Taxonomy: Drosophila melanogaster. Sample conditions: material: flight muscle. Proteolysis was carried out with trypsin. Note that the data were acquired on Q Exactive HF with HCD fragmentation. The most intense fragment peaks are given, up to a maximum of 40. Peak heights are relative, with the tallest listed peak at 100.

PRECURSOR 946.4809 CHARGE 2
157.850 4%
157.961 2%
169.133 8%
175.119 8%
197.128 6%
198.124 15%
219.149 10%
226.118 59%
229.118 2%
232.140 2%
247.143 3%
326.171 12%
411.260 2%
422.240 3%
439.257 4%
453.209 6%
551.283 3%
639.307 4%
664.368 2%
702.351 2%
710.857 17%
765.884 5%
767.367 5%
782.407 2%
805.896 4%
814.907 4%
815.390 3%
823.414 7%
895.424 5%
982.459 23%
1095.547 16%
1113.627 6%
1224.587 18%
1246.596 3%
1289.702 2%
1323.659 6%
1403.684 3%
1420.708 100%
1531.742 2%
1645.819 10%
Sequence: FVPQPVEISQQSVYDR
Estimated confidence: 0.99
Molecular formula: C85H130N22O27
Precursor mass error: -0.2 ppm
Share of listed intensity explained: 92%
Cleavages seen: 11 of 15
Protein match: Bent, isoform F (bt, D1YSG0)
Residues: 7973-7988
Protein's organism: Drosophila melanogaster
Labelled peaks:
157.850 4% ?
157.961 2% ?
169.133 8% int VP-CO
175.119 8% y_1
197.128 6% int VP
198.124 15% int PQ-CO
219.149 10% a_2
226.118 59% int PQ
229.118 2% int VE
232.140 2% ?
247.143 3% b_2
326.171 12% int PVE
411.260 2% ?
422.240 3% int VPQP
439.257 4% int PVEI
453.209 6% y_3
551.283 3% int PQPVE
639.307 4% y_5
664.368 2% int PQPVEI
702.351 2% y_12-NH3^2
710.857 17% y_12^2
765.884 5% y_13-H2O^2
767.367 5% y_6
782.407 2% ?
805.896 4% ?
814.907 4% y_14-NH3^2
815.390 3% ?
823.414 7% y_14^2
895.424 5% y_7
982.459 23% y_8
1095.547 16% y_9
1113.627 6% ?
1224.587 18% y_10
1246.596 3% ?
1289.702 2% ?
1323.659 6% y_11
1403.684 3% y_12-NH3
1420.708 100% y_12
1531.742 2% y_13-NH3
1645.819 10% y_14